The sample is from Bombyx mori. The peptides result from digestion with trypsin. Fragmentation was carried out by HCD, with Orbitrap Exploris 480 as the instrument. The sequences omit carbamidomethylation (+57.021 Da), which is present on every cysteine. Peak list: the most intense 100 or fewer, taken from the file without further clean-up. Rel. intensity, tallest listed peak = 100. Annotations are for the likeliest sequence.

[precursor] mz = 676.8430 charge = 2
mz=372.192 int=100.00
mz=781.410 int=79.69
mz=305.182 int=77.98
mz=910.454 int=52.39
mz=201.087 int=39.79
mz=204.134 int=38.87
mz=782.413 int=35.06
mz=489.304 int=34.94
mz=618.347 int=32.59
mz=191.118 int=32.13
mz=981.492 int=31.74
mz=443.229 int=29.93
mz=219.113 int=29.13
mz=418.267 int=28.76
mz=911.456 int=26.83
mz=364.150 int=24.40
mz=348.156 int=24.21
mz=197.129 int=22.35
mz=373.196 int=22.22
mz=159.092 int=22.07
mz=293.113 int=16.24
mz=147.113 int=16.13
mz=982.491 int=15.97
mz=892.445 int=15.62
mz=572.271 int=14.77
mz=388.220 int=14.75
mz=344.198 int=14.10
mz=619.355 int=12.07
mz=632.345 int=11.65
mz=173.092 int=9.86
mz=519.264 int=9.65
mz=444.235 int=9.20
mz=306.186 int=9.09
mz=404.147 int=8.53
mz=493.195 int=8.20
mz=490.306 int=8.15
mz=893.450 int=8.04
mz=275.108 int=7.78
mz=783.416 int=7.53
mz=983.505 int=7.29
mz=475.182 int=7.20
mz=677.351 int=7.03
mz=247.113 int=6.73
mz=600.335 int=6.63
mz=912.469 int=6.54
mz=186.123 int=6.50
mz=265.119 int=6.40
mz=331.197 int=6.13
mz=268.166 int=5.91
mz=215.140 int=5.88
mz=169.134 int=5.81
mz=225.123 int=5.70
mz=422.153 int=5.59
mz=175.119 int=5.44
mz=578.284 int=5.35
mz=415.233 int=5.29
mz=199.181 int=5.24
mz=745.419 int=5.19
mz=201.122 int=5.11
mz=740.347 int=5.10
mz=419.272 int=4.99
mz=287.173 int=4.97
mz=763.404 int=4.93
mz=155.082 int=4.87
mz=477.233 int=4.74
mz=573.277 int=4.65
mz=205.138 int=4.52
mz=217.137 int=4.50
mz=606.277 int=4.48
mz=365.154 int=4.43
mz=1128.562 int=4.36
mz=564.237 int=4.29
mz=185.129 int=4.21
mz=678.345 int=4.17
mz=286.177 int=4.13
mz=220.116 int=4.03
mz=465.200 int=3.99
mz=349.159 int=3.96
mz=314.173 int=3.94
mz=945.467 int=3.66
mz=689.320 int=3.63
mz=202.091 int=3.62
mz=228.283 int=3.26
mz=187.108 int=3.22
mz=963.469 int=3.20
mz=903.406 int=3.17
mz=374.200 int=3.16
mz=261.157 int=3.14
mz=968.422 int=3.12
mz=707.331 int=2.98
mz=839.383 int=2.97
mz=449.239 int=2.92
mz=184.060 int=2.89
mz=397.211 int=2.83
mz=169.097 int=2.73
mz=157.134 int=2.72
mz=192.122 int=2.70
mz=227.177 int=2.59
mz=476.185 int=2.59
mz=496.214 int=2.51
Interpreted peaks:
147.113: y(1) +K
204.134: y(2) +G
305.182: y(3) +T
418.267: y(4) +L
489.304: y(5) +A
618.347: y(6) +E
781.410: y(7) +Y
910.454: y(8) +E
981.492: y(9) +A
1128.562: y(10) +F
225.123: b(2) +(-17.03)-QI
372.192: b(3) +F
443.229: b(4) +A
572.271: b(5) +E
186.123: y(2)-18
187.108: y(2)-17
287.173: y(3)-18
600.335: y(6)-18
763.404: y(7)-18
892.445: y(8)-18
197.129: a(2)
344.198: a(3)
415.233: a(4)
157.134: internal AL-28
173.092: internal AE-28
185.129: internal AL
191.118: internal FA-28
201.087: internal AE
215.140: internal LT
219.113: internal FA
265.119: internal EY-28
268.166: internal ALT-18
286.177: internal ALT
293.113: internal EY
314.173: internal EAL
348.156: internal FAE
364.150: internal AEY
477.233: internal YEAL
493.195: internal AEYE
192.122: internal FA-28+i
202.091: internal AE+i
205.138: y(2)+i
220.116: internal FA+i
306.186: y(3)+i
349.159: internal FAE+i
365.154: internal AEY+i
373.196: b(3)+i
374.200: b(3)+2i
419.272: y(4)+i
444.235: b(4)+i
490.306: y(5)+i
573.277: b(5)+i
619.355: y(6)+i
782.413: y(7)+i
783.416: y(7)+2i
893.450: y(8)-18+i
911.456: y(8)+i
982.491: y(9)+i
Best hit: (-17.03)-QIFAEYEALTGK - 99%
Modified residues: cyclisation to pyroglutamate on the N-terminus; Elemental formula: C63H93N13O20; Explained intensity: 82%; Bond coverage: 10 of 11; Order not shown by the fragments: Q1-I2